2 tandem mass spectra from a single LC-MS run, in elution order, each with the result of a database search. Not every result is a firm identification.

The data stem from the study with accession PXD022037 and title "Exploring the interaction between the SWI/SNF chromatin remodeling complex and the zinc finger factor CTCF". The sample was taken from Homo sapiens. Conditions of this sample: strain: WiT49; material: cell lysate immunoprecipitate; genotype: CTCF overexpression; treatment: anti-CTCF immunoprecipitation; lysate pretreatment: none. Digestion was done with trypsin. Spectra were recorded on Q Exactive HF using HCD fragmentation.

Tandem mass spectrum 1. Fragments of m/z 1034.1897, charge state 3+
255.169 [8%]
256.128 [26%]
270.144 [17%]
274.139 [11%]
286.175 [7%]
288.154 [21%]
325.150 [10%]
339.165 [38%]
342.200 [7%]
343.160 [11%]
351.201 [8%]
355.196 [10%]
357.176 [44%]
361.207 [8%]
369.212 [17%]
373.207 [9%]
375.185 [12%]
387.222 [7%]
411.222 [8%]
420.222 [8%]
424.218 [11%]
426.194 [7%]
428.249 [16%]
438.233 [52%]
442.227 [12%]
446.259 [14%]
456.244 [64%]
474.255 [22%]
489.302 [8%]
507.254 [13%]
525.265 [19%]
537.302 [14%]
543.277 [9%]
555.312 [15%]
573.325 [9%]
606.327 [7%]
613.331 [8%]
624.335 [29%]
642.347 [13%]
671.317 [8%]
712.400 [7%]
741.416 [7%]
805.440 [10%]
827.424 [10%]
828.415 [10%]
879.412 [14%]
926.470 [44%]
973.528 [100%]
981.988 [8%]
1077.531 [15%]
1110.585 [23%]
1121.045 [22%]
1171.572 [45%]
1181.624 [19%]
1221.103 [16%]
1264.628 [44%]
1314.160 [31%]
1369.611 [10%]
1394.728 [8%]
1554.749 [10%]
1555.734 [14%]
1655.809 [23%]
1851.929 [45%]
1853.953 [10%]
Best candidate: SLSSVVSVTSSSQPVTC[Carbamidomethyl]NVAHPATNTKVDK (confidence 0.99)
Elemental formula: C129H218N38O48S
Explained intensity: 67%
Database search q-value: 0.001
Neutral mass: 3099.547 Da
Matched peaks:
973.53  y9+
456.24  b5-H2O+
1171.57  y22++
1851.93  y17+
926.47  y17++
1264.63  y24++
357.18  b4-H2O+
1314.16  y25++
256.13  internal SSV-H2O
1655.81  y15+
1110.59  y10+
1121.05  y21++
474.26  b5+
288.15  b3+
1181.62  y11+
270.14  b3-H2O+
1221.10  y23++
555.31  b6-H2O+
1077.53  y20++
446.26  a5+
642.35  b7-H2O+
375.19  b4+
274.14  internal SSV
828.42  y15++
805.44  y7+
373.21  internal SSVV
573.33  b6+
671.32  internal PVTC[Carbamidomethyl]NV
361.21  y3+
1394.73  y13+
981.99  y18-NH3++
613.33  internal PATNTK
489.30  y4+
286.18  internal SVV
387.22  internal LSSV
741.42  b8-H2O+

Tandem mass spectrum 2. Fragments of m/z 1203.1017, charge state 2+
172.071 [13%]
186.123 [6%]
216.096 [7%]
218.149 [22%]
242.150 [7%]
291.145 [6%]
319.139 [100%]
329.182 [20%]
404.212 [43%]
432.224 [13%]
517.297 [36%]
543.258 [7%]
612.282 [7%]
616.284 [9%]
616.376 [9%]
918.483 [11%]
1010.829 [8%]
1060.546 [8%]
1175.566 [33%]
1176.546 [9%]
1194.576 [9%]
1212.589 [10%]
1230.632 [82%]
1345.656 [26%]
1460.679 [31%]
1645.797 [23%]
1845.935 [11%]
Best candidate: NGFIQSLK[Carbamidomethyl]DDPSQSTNVLGEAK (confidence 0.75)
Neutral mass: 2404.189 Da
Matched peaks:
319.14  b3+
1230.63  y12+
404.21  y4+
517.30  y5+
1175.57  b10+
1460.68  y14+
1345.66  y13+
1645.80  y15+
218.15  y2+
329.18  y3-H2O+
172.07  b2+
432.22  b4+
1845.94  y17+
918.48  y9+
1194.58  precursor-NH3++
1060.55  b9+
242.15  internal IQ
543.26  b5-NH3+
216.10  internal QS
291.15  a3+